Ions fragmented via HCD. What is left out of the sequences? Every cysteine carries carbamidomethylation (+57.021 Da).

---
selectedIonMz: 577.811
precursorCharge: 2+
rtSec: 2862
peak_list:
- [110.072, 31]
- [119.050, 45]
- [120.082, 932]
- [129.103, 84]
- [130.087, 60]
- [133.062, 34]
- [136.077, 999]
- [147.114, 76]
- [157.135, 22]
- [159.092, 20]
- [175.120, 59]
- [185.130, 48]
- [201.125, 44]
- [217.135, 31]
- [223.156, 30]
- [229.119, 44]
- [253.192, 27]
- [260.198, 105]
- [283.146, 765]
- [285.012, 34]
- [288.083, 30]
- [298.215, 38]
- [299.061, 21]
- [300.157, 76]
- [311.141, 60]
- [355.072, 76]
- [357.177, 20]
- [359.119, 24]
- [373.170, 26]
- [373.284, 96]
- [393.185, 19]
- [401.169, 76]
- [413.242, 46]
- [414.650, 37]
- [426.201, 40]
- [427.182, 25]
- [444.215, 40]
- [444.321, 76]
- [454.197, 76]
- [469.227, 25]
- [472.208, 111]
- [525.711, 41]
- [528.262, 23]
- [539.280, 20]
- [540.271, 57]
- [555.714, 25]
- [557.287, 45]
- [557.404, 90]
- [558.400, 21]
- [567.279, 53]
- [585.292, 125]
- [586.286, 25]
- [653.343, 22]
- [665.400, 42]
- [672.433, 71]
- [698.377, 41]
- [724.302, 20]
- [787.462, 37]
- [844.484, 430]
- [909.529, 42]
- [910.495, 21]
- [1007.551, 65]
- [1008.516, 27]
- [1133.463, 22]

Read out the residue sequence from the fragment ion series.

The neutral mass calculated from the precursor m/z 577.811 and charge 2+ is 1153.607 Da.

y-ion ladder, read starting at the C-terminus, from H2O plus a proton (19.018):
y1 147.114: +128.096 = K
y2 260.198: +113.084 = L/I
y3 373.284: +113.086 = L/I
y4 444.321: +71.037 = A
y5 557.404: +113.083 = L/I
y6 672.433: +115.029 = D
y7 787.462: +115.029 = D
y8 844.484: +57.022 = G
y9 1007.551: +163.067 = Y
The whole peptide (MH+) lies 147.06 above the last y ion, matching F

The b series is read from the N-terminus and starts from a proton (1.007):
b2 311.141: +310.134 = a gap that may be F + Y (this step gives no order)
b? 1008.516: +697.375 = residues not identified by this step
Interval from the last b ion to the full peptide (MH+ less H2O): 128.09 = K

The matched sequence, FYGDDIALLK, has a theoretical mass of 1153.602 Da. These steps cannot tell L from I.

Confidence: 0.99
Peak assignments: 147.114 [y1], 260.198 [y2], 373.284 [y3], 444.321 [y4], 557.404 [y5], 672.433 [y6], 787.462 [y7], 844.484 [y8], 1007.551 [y9], 311.141 [b2], 1008.516 [b9], 129.103 [y1-H2O], 130.087 [y1-NH3], 283.146 [a2], 157.135 [IA-CO internal], 185.130 [IA internal], 201.125 [DI-CO internal], 229.119 [DI internal], 288.083 [GDD internal], 298.215 [IAL internal], 300.157 [DIA internal], 401.169 [GDDI internal], 413.242 [DIAL internal], 120.082 [F immonium], 136.077 [Y immonium]